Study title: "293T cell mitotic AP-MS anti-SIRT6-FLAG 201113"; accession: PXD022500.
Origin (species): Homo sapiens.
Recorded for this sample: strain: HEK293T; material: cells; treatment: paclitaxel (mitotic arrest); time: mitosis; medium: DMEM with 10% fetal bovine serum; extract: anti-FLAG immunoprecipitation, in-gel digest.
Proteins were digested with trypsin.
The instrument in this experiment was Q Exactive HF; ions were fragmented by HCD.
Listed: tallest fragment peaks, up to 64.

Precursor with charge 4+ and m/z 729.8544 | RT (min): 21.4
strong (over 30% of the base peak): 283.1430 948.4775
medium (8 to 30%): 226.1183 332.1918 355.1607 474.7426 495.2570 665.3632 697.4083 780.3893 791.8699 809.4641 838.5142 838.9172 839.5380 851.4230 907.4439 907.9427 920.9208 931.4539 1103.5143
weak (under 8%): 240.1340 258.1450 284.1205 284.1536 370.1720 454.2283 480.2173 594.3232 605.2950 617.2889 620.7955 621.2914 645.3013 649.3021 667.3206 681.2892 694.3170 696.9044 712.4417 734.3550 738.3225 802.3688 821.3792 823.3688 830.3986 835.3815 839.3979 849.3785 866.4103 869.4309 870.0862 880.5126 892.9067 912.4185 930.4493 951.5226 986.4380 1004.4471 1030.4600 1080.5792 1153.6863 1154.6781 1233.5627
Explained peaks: y3 +GQK (332.1918); y4 +Y (495.2570); y5 +V (594.3232); y6 +A (665.3632); y7 +D (780.3893); y8 +A (851.4230); y9 +P (948.4775); y9++ (474.7426); y17++ (838.9172); y18++ +H (907.4439); y18+++ (605.2950); b5 (667.3206); b8 +SSY (1004.4471); b9 +V (1103.5143); b10++ +H (620.7955); b11++ +G (649.3021); b13++ +GL (734.3550); b14++ +D (791.8699); b15++ +S (835.3815); b17++ +NG (920.9208); y2-NH3 (258.1450); y9-NH3 (931.4539); y17-NH3++ (830.3986); b7-H2O (823.3688); b8-H2O (986.4380); internal PADA (355.1607); internal PADAV (454.2283); internal PADAVY (617.2889); b10++ iso1 (621.2914); y18++ iso1 (907.9427)
Possible identities:
#1 (+57.02)-FYGKNSSYVHGGLDSNGKPADAVYGQK: very weak, 35%
#2 FYGK(+57.02)NSSYVHGGLDSNGKPADAVYGQK: very weak, 35%